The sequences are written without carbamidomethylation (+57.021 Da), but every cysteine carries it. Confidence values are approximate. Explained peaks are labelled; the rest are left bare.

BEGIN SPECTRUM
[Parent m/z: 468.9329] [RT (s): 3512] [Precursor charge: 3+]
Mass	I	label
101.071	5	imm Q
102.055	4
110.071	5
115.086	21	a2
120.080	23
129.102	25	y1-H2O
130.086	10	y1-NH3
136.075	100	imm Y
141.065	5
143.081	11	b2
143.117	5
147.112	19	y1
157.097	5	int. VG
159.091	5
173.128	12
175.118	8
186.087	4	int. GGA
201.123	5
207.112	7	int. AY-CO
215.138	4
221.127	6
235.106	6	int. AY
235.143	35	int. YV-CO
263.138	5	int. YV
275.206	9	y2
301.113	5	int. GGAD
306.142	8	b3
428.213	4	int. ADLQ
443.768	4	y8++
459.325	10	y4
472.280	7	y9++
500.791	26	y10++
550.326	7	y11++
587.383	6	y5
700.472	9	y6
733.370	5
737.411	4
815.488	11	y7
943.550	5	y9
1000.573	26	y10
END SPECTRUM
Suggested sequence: AAYVGGADLQALKK (prob. 0.99)
Modified residues: none; Formula: C63H105N17O19; Calculated mass: 1403.7773 Da; Explained intensity: 81%; Bonds covered: 11 of 13; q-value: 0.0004

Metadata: Sample conditions: organism: bacterioplankton community (unclassified bacteria); material: seawater, 0.2-3 µm filter fraction (free-living bacteria); setting: coastal North Sea, 1 m depth, spring phytoplankton bloom; time: sampling day 7; time of day: 9 pm (late); fraction: gel slice 19. The protease here was trypsin. Fragmentation was carried out by HCD, with Q Exactive as the instrument.